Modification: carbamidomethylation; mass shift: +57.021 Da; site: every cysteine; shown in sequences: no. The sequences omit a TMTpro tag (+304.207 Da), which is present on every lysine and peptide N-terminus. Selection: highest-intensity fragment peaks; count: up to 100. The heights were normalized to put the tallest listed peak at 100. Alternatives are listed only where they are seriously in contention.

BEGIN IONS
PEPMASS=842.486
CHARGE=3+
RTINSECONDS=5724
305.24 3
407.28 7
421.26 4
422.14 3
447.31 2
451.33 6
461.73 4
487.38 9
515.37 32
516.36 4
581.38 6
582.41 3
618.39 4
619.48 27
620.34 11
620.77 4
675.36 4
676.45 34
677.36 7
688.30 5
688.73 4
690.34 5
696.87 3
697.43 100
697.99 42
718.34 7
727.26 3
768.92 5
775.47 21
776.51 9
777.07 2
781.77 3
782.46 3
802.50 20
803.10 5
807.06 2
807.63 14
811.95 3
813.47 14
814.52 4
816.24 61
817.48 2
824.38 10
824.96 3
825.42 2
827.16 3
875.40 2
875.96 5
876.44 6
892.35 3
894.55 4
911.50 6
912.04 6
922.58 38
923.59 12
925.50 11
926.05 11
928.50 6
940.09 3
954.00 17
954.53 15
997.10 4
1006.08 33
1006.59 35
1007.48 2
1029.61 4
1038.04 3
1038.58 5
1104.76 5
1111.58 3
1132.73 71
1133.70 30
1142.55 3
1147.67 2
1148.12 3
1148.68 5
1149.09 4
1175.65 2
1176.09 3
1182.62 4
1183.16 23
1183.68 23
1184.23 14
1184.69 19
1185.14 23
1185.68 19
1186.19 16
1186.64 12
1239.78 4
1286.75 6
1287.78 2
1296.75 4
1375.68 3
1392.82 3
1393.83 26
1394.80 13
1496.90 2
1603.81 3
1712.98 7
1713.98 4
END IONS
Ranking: {"PLPYFPIPGPLTDHGPAK": "99%"}
Modifications: only the fixed ones; Matched intensity: 54%; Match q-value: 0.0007; Order not shown by the fragments: P1-L2, P3-Y4, P6-I7, P10-L11, P16-A17
Matched peaks:
m/z 407.28: y5^2+
m/z 451.33: y1
m/z 487.38: a2
m/z 515.37: b2
m/z 516.36: b2 M+1
m/z 619.48: y3
m/z 676.45: y4
m/z 677.36: y4 M+1
m/z 697.43: y11^2+
m/z 775.47: b4
m/z 776.51: b4 M+1
m/z 802.50: y13^2+
m/z 813.47: y5
m/z 814.52: y5 M+1
m/z 875.96: y14^2+
m/z 894.55: a5
m/z 911.50: y6-NH3
m/z 922.58: b5
m/z 923.59: b5 M+1
m/z 925.50: b14^2+
m/z 928.50: y6
m/z 954.00: b15^2+
m/z 1006.08: y16^2+
m/z 1029.61: y7
m/z 1038.04: b17^2+
m/z 1132.73: b7
m/z 1133.70: b7 M+1
m/z 1239.78: y9
m/z 1286.75: b9
m/z 1287.78: b9 M+1
m/z 1296.75: y10
m/z 1393.83: y11
m/z 1394.80: y11 M+1
m/z 1496.90: b11
m/z 1712.98: b13
m/z 1713.98: b13 M+1

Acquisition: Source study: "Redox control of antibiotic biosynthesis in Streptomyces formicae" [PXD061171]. Species of origin: Streptomyces formicae. Sample details: material: whole-cell biomass; medium: SFM agar; time: 5 days growth. For digestion, trypsin was used. Acquired on Orbitrap Eclipse with CID. The fragment scans are low resolution (about ±0.5 m/z).